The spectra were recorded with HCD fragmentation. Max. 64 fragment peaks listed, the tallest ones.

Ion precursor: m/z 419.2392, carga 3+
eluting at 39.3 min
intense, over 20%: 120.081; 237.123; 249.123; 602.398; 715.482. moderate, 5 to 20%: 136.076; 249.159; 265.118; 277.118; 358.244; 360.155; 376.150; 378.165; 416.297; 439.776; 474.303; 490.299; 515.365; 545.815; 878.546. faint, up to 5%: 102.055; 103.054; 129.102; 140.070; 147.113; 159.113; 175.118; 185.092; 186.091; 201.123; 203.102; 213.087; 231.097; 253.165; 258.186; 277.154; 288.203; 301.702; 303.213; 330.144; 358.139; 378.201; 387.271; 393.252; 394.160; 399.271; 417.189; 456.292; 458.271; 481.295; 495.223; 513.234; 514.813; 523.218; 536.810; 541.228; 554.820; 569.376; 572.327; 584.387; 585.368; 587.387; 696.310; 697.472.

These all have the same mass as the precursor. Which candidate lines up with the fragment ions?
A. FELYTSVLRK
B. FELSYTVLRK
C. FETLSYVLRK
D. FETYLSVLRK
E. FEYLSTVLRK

Selected: D, FETYLSVLRK.

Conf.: 0.99
Assignments: 147.113 is y1; 303.213 is y2; 416.297 is y3; 515.365 is y4; 258.186 is y4 2+; 602.398 is y5; 301.702 is y5 2+; 715.482 is y6; 358.244 is y6 2+; 878.546 is y7; 439.776 is y7 2+; 490.299 is y8 2+; 554.820 is y9 2+; 277.118 is b2; 378.165 is b3; 541.228 is b4; 129.102 is y1-H2O; 399.271 is y3-NH3; 584.387 is y5-H2O; 585.368 is y5-NH3; 697.472 is y6-H2O; 481.295 is y8-H2O 2+; 545.815 is y9-H2O 2+; 360.155 is b3-H2O; 523.218 is b4-H2O; 249.123 is a2; 513.234 is a4; 201.123 is int(LS); 203.102 is int(ET-CO); 213.087 is int(ET-H2O); 231.097 is int(ET); 237.123 is int(TY-CO); 249.159 is int(YL-CO); 265.118 is int(TY); 277.154 is int(YL); 376.150 is int(ETY-H2O); 378.201 is int(TYL); 394.160 is int(ETY); 456.292 is int(SVLR); 102.055 is Imm-E; 120.081 is Imm-F; 136.076 is Imm-Y